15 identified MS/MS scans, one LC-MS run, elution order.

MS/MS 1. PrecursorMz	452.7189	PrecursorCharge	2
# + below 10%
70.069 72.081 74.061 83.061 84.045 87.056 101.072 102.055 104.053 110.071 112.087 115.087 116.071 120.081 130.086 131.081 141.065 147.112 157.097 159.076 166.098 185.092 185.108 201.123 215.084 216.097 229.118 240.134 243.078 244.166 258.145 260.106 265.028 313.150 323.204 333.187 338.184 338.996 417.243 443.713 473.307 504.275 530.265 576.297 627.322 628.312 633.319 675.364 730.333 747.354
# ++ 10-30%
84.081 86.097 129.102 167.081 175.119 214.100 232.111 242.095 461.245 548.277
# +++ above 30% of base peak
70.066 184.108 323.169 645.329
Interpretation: QMPSGAASR - very strong
Assigned peaks: 70.07 -> imm P | 84.05 -> imm Q-NH3 | 101.07 -> a1 | 104.05 -> imm M | 112.09 -> imm R-NH3 | 131.08 -> int(AS-CO) | 141.07 -> int(AS-H2O) | 157.10 -> int(PS-CO) | 159.08 -> int(AS) | 167.08 -> int(PS-H2O) | 175.12 -> y1 | 185.09 -> int(PS) | 216.10 -> int(SGA) | 232.11 -> a2 | 242.10 -> b2-H2O | 243.08 -> b2-NH3 | 260.11 -> b2 | 313.15 -> int(PSGA) | 323.17 -> y7 2+ | 333.19 -> y3 | 443.71 -> p-H2O 2+ | 461.25 -> y5 | 530.27 -> y6-H2O | 548.28 -> y6 | 627.32 -> y7-H2O | 645.33 -> y7

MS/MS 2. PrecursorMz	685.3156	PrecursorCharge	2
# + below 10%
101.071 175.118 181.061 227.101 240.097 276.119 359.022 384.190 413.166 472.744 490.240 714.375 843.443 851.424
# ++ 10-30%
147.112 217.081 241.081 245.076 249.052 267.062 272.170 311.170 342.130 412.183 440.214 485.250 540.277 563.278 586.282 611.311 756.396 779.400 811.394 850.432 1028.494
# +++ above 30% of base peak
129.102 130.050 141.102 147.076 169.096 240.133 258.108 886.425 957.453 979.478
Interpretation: DEPAAGDKPAAAEQ - very strong
Assigned peaks: 101.07 -> imm Q | 130.05 -> y1-NH3 | 141.10 -> int(PA-CO) | 147.08 -> y1 | 169.10 -> int(PA) | 217.08 -> a2 | 227.10 -> int(EP) | 240.13 -> int(PAA) | 245.08 -> b2 | 258.11 -> y2-H2O | 276.12 -> y2 | 311.17 -> int(PAAA) | 342.13 -> b3 | 412.18 -> int(PAAGD) | 413.17 -> b4 | 440.21 -> int(PAAAE) | 540.28 -> int(PAAGDK) | 563.28 -> y12 2+ | 586.28 -> y6 | 714.38 -> y7 | 811.39 -> y8-H2O | 886.43 -> y9 | 957.45 -> y10 | 1028.49 -> y11

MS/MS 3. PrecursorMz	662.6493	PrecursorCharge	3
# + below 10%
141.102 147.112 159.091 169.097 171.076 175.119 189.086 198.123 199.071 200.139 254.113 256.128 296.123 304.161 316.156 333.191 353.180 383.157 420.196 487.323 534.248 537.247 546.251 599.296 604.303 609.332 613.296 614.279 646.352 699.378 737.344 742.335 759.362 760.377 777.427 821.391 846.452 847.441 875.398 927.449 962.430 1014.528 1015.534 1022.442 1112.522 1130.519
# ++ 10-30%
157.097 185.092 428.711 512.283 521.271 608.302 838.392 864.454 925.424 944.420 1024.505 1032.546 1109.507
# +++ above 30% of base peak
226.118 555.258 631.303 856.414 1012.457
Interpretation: AKTQT(+79.97)PPASPAPQPTEER - strong or AKT(+79.97)QTPPASPAPQPTEER - very weak
Assigned peaks (best match): 141.10 -> int(PA-CO) | 157.10 -> int(SP-CO) | 169.10 -> int(PA) | 175.12 -> y1 | 185.09 -> int(SP) | 198.12 -> int(PQ-CO) | 200.14 -> b2 | 226.12 -> int(PQ) | 256.13 -> int(PAS) | 304.16 -> y2 | 316.16 -> y5 2+ | 353.18 -> int(PPAS) | 420.20 -> y7-NH3 2+ | 428.71 -> y7 2+ | 512.28 -> b5-H3PO4 | 534.25 -> y4 | 609.33 -> b6-H3PO4 | 613.30 -> y5-H2O | 614.28 -> y5-NH3 | 631.30 -> y5 | 742.34 -> y6-NH3 | 759.36 -> y6 | 777.43 -> b8-H3PO4 | 856.41 -> y7 | 864.45 -> b9-H3PO4 | 875.40 -> b8 | 927.45 -> y8 | 944.42 -> b9-H2O | 962.43 -> b9 | 1024.51 -> y9 | 1032.55 -> b11-H3PO4 | 1130.52 -> b11
Looks chimeric with: ESPSSTESSTWK, charge 2, m/z 663.30; its peaks: 147.11 -> y1 | 333.19 -> y2 | 521.27 -> y4 | 608.30 -> y5 | 737.34 -> y6 | 838.39 -> y7 | 925.42 -> y8 | 1012.46 -> y9 | 1109.51 -> y10

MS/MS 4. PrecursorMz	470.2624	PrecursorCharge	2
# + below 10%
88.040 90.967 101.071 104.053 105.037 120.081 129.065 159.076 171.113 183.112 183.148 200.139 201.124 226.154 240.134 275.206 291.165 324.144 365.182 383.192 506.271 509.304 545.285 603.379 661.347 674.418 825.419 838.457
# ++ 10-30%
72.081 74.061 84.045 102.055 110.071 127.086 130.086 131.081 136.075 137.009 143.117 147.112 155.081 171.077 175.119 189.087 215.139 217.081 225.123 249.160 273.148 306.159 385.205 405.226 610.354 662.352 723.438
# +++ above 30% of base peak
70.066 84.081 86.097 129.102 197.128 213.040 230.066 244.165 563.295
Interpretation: TDLTSFKK - very strong
Assigned peaks: 74.06 -> a1 | 84.08 -> imm K-NH3 | 86.10 -> imm L/I | 88.04 -> imm D | 120.08 -> imm F | 129.10 -> y1-H2O | 130.09 -> y1-NH3 | 147.11 -> y1 | 189.09 -> a2 | 217.08 -> b2 | 275.21 -> y2 | 509.30 -> y4 | 610.35 -> y5 | 723.44 -> y6 | 838.46 -> y7

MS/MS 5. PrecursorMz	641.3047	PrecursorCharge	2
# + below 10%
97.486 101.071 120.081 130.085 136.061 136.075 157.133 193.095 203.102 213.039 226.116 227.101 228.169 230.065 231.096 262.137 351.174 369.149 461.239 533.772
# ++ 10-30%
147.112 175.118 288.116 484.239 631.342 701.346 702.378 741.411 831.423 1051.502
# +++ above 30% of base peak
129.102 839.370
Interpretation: TEGYEAGLASQR - very strong
Assigned peaks: 101.07 -> imm Q | 136.08 -> imm Y | 175.12 -> y1 | 203.10 -> a2 | 231.10 -> b2 | 288.12 -> b3 | 461.24 -> y4 | 631.34 -> y6 | 702.38 -> y7 | 831.42 -> y8 | 1051.50 -> y10

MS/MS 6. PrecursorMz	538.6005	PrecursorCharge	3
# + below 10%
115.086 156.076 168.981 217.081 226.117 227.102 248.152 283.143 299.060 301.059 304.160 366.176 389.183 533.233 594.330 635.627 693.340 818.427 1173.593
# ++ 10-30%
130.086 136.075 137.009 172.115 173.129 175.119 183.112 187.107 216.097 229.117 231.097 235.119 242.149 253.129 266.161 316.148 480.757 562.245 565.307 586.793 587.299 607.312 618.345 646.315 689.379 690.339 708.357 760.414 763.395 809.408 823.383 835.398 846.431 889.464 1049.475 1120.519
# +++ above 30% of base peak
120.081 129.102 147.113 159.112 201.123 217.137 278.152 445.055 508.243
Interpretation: VEHKAPEDTVTEMK - very strong
Assigned peaks: 129.10 -> y1-H2O | 130.09 -> y1-NH3 | 147.11 -> y1 | 201.12 -> a2 | 229.12 -> b2 | 278.15 -> y2 | 304.16 -> y5 2+ | 316.15 -> int(DTV) | 366.18 -> b3 | 389.18 -> y3-H2O | 508.24 -> y4 | 565.31 -> b5 | 607.31 -> y5 | 690.34 -> y6-H2O | 693.34 -> y12 2+ | 708.36 -> y6 | 823.38 -> y7 | 1049.48 -> y9 | 1120.52 -> y10

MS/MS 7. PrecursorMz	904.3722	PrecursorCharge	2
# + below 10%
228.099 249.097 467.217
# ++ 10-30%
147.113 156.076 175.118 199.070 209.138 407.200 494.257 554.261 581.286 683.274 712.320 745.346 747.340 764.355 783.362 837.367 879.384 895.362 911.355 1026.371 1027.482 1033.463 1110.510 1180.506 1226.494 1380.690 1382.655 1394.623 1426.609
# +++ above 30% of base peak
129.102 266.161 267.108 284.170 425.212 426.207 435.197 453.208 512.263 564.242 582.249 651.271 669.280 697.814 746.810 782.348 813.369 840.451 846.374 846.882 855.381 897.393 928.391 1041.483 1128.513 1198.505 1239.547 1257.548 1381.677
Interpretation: ESVHESIDTMS(+79.97)PMHK - very strong
Assigned peaks: 129.10 -> y1-H2O | 147.11 -> y1 | 199.07 -> b2-H2O | 249.10 -> int(HE-H2O) | 266.16 -> y2-H2O | 267.11 -> int(HE) | 284.17 -> y2 | 425.21 -> a4 | 435.20 -> b4-H2O | 453.21 -> b4 | 494.26 -> y4-H2O | 512.26 -> y4 | 564.24 -> b5-H2O | 581.29 -> y5-H3PO4 | 582.25 -> b5 | 651.27 -> b6-H2O | 669.28 -> b6 | 697.81 -> y12-H3PO4 2+ | 712.32 -> y6-H3PO4 | 746.81 -> y12 2+ | 747.34 -> y13-H3PO4 2+ | 764.36 -> b7-H2O | 813.37 -> y7-H3PO4 | 855.38 -> p-H3PO4 2+ | 879.38 -> b8-H2O | 895.36 -> p-H2O 2+ | 897.39 -> b8 | 911.36 -> y7 | 928.39 -> y8-H3PO4 | 1026.37 -> y8 | 1041.48 -> y9-H3PO4 | 1128.51 -> y10-H3PO4 | 1198.51 -> b11-H3PO4 | 1226.49 -> y10 | 1257.55 -> y11-H3PO4 | 1394.62 -> y12-H3PO4 | 1426.61 -> b13-H3PO4

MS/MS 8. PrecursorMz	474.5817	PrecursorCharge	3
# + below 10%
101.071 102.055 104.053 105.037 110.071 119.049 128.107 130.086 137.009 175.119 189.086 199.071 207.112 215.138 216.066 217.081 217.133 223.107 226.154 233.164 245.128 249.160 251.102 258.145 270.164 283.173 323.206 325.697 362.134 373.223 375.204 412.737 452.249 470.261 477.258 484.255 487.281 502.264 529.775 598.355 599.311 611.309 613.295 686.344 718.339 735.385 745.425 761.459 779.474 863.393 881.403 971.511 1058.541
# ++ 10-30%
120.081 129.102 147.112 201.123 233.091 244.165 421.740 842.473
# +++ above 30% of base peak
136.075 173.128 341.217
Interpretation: SLYSEPFKEPPK - very strong
Assigned peaks: 102.06 -> imm E | 120.08 -> imm F | 129.10 -> y1-H2O | 130.09 -> y1-NH3 | 136.08 -> imm Y | 147.11 -> y1 | 173.13 -> a2 | 189.09 -> int(SE-CO) | 199.07 -> int(SE-H2O) | 201.12 -> b2 | 217.08 -> int(SE) | 217.13 -> int(PF-CO) | 223.11 -> int(YS-CO) | 226.15 -> y2-H2O | 233.09 -> int(YS-H2O) | 244.17 -> y2 | 245.13 -> int(PF) | 251.10 -> int(YS) | 258.15 -> int(KE) | 323.21 -> y3-H2O | 341.22 -> y3 | 373.22 -> int(PFK) | 412.74 -> y7-H2O 2+ | 421.74 -> y7 2+ | 452.25 -> y4-H2O | 470.26 -> y4 | 477.26 -> y8-H2O 2+ | 502.26 -> int(EPFK) | 529.78 -> y9 2+ | 598.36 -> y5 | 611.31 -> y10 2+ | 745.43 -> y6 | 842.47 -> y7 | 971.51 -> y8 | 1058.54 -> y9

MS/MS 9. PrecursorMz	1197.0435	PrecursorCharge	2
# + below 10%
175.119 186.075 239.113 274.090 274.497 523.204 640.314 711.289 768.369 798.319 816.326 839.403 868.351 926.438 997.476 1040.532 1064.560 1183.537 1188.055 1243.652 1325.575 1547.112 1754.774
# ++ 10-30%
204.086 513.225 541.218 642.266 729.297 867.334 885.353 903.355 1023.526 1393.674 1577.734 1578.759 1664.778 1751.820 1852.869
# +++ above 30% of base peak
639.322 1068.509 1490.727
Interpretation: TAAC(+57.02)HTSSSPPIDAASAEPYGFR - very strong
Assigned peaks: 175.12 -> y1 | 239.11 -> int(HT) | 513.23 -> a5 | 523.20 -> b5-H2O | 541.22 -> b5 | 639.32 -> y5 | 642.27 -> b6 | 711.29 -> b7-H2O | 729.30 -> b7 | 768.37 -> y6 | 798.32 -> b8-H2O | 816.33 -> b8 | 839.40 -> y7 | 885.35 -> b9-H2O | 903.36 -> b9 | 926.44 -> y8 | 997.48 -> y9 | 1068.51 -> y10 | 1183.54 -> y11 | 1325.58 -> b13 | 1393.67 -> y13 | 1490.73 -> y14 | 1664.78 -> y16 | 1751.82 -> y17 | 1754.77 -> b18 | 1852.87 -> y18

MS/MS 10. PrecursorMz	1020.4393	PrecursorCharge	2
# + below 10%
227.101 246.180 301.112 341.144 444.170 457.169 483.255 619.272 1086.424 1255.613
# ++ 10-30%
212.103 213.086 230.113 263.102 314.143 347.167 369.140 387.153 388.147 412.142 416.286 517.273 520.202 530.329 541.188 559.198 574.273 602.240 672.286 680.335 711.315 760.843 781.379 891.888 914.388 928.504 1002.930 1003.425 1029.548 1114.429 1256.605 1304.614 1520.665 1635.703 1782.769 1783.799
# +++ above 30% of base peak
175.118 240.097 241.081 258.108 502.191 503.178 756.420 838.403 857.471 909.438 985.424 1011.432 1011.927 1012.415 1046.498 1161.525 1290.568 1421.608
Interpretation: QEFDVMEDHAGTYGLGDR - very strong
Assigned peaks: 175.12 -> y1 | 230.11 -> a2 | 240.10 -> b2-H2O | 241.08 -> b2-NH3 | 258.11 -> b2 | 263.10 -> int(FD) | 347.17 -> y3 | 388.15 -> b3-NH3 | 502.19 -> b4-H2O | 503.18 -> b4-NH3 | 517.27 -> y5 | 520.20 -> b4 | 602.24 -> b5-NH3 | 619.27 -> b5 | 680.34 -> y6 | 711.32 -> y13 2+ | 760.84 -> y14 2+ | 781.38 -> y7 | 838.40 -> y8 | 891.89 -> y16 2+ | 909.44 -> y9 | 1011.43 -> p-H2O 2+ | 1011.93 -> p-NH3 2+ | 1046.50 -> y10 | 1161.53 -> y11 | 1290.57 -> y12 | 1421.61 -> y13 | 1520.67 -> y14 | 1635.70 -> y15 | 1782.77 -> y16

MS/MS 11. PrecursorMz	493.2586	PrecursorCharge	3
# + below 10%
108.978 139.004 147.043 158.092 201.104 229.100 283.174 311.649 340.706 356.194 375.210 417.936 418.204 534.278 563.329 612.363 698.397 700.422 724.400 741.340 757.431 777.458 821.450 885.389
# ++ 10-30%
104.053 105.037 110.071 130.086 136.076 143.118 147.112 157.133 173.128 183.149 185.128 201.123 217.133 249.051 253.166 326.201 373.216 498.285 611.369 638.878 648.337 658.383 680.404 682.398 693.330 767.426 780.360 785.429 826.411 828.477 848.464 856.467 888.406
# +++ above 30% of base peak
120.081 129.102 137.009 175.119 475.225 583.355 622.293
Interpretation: LRPMLSSAFGQDR - very strong
Assigned peaks: 104.05 -> imm M | 120.08 -> imm F | 158.09 -> y1-NH3 | 173.13 -> int(LS-CO) | 175.12 -> y1 | 201.10 -> int(PM-CO) | 201.12 -> int(LS) | 229.10 -> int(PM) | 253.17 -> b2-NH3 | 311.65 -> y5 2+ | 418.20 -> y3 | 475.23 -> y4 | 498.29 -> b4 | 611.37 -> b5 | 622.29 -> y5 | 693.33 -> y6 | 698.40 -> b6 | 767.43 -> b7-H2O | 780.36 -> y7 | 785.43 -> b7 | 828.48 -> a8 | 856.47 -> b8

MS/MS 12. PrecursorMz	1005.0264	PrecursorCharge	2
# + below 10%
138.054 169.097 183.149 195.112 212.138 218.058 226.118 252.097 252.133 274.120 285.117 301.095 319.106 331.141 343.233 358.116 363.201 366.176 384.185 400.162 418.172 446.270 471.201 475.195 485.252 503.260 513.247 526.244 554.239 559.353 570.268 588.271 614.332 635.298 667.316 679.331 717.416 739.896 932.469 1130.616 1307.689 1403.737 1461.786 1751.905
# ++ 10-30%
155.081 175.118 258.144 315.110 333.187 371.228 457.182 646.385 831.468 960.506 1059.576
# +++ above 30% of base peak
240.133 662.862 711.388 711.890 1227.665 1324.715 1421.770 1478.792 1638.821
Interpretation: GTVLC(+57.02)GPPPAVENASLIGTR - very strong
Assigned peaks: 155.08 -> int(GP) | 169.10 -> int(PA) | 175.12 -> y1 | 195.11 -> int(PP) | 218.06 -> int(C(+57.02)G) | 240.13 -> b3-H2O | 252.13 -> int(GPP) | 258.14 -> b3 | 274.12 -> int(LC(+57.02)) | 315.11 -> int(C(+57.02)GP) | 331.14 -> int(LC(+57.02)G) | 333.19 -> y3 | 343.23 -> a4 | 363.20 -> int(PPPA) | 371.23 -> b4 | 446.27 -> y4 | 513.25 -> b5-H2O | 559.35 -> y5 | 570.27 -> b6-H2O | 614.33 -> y12 2+ | 646.39 -> y6 | 662.86 -> y13 2+ | 667.32 -> b7-H2O | 711.39 -> y14 2+ | 711.89 -> y14 2+ 13C | 717.42 -> y7 | 739.90 -> y15 2+ | 831.47 -> y8 | 932.47 -> b10-H2O | 960.51 -> y9 | 1059.58 -> y10 | 1130.62 -> y11 | 1227.67 -> y12 | 1307.69 -> y13-NH3 | 1324.72 -> y13 | 1421.77 -> y14 | 1478.79 -> y15 | 1638.82 -> y16 | 1751.91 -> y17

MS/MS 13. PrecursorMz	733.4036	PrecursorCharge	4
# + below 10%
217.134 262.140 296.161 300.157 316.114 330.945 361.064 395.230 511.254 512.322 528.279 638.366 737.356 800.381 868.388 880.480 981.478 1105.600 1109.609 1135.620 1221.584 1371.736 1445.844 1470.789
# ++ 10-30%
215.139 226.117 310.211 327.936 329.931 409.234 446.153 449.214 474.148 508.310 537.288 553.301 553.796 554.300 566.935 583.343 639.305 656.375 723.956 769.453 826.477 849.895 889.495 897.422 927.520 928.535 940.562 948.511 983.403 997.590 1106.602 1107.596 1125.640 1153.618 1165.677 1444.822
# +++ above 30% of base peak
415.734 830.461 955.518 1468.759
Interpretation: RLLEGSLGEPTPVLPPTSQQPPVGAPHR - strong
Assigned peaks: 226.12 -> int(QP) | 296.16 -> int(PTP) | 310.21 -> int(PVL) | 395.23 -> int(PTPV) | 409.23 -> y3 | 415.73 -> y8 2+ | 508.31 -> int(PTPVL) | 512.32 -> b4 | 537.29 -> y5 | 638.37 -> b6-H2O | 639.31 -> int(PPTSQQ) | 656.38 -> b6 | 769.45 -> b7 | 826.48 -> b8 | 830.46 -> y8 | 880.48 -> y17-H2O 2+ | 889.50 -> y17 2+ | 927.52 -> a9 | 955.52 -> b9 | 1135.62 -> b11-H2O | 1153.62 -> b11 | 1444.82 -> b14-H2O | 1468.76 -> y14
Looks chimeric with: TPTPAGPTIMPLIR, charge 2, m/z 732.92; its peaks: 300.16 -> b3 | 940.56 -> y8 | 997.59 -> y9 | 1165.68 -> y11

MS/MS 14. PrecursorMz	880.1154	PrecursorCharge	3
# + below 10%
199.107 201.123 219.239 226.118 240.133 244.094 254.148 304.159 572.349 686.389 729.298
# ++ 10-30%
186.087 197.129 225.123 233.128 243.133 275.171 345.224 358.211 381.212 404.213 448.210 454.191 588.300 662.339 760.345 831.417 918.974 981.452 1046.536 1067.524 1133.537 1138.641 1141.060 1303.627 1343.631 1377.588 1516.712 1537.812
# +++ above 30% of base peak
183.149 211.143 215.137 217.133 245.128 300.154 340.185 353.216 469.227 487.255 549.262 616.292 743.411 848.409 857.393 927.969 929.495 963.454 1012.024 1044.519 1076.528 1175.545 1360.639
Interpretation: FPLEEPAPPGPRPLPWPPGSDEGAK - strong
Assigned peaks: 201.12 -> y2-NH3 | 217.13 -> a2 | 245.13 -> b2 | 275.17 -> y3 | 340.19 -> int(PLE) | 358.21 -> b3 | 404.21 -> y4 | 454.19 -> int(PPGSD) | 469.23 -> int(PLEE) | 487.26 -> b4 | 588.30 -> a5 | 616.29 -> b5 | 760.35 -> y8 | 857.39 -> y9 | 918.97 -> y18-H2O 2+ | 927.97 -> y18 2+ | 1012.02 -> y20 2+ | 1067.52 -> y21-H2O 2+ | 1076.53 -> y21 2+ | 1141.06 -> y22 2+

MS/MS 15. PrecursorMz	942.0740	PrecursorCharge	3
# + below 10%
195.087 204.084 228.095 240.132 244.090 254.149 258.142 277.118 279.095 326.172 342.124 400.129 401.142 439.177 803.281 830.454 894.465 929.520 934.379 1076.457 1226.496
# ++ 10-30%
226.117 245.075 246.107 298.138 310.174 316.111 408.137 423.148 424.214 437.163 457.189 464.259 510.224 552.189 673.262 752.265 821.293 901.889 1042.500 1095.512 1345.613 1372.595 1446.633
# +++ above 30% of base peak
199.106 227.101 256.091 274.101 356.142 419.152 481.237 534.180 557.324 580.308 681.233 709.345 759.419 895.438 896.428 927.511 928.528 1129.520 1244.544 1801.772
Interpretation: (+42.01)-SGSYDEASLAPEETTDSFWEVGNYK - very strong
Assigned peaks: 199.11 -> int(PE-CO) | 227.10 -> int(PE) | 245.08 -> int(DE) | 246.11 -> a3 | 256.09 -> b3-H2O | 274.10 -> b3 | 279.10 -> int(YD) | 298.14 -> int(APE) | 310.17 -> y2 | 316.11 -> int(DEA) | 356.14 -> int(PEE) | 408.14 -> int(YDE) | 419.15 -> b4-H2O | 423.15 -> int(GSYD) | 424.21 -> y3 | 437.16 -> b4 | 457.19 -> int(PEET) | 481.24 -> y4 | 534.18 -> b5-H2O | 552.19 -> b5 | 580.31 -> y5 | 673.26 -> int(PEETTD) | 681.23 -> b6 | 709.35 -> y6 | 752.27 -> b7 | 821.29 -> b8-H2O | 934.38 -> b9-H2O | 1042.50 -> y8 | 1129.52 -> y9 | 1244.54 -> y10 | 1446.63 -> y12 | 1801.77 -> y15

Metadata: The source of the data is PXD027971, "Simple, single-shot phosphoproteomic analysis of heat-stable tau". The study covers Macaca mulatta and Rattus norvegicus. Recorded for this sample: material: dorsolateral prefrontal cortex; time: 25.3 years of age; age group: aged; extract: heat-stable fraction, total lysate (unenriched). Protein digestion was performed with trypsin. Tandem mass spectra were obtained on Q Exactive.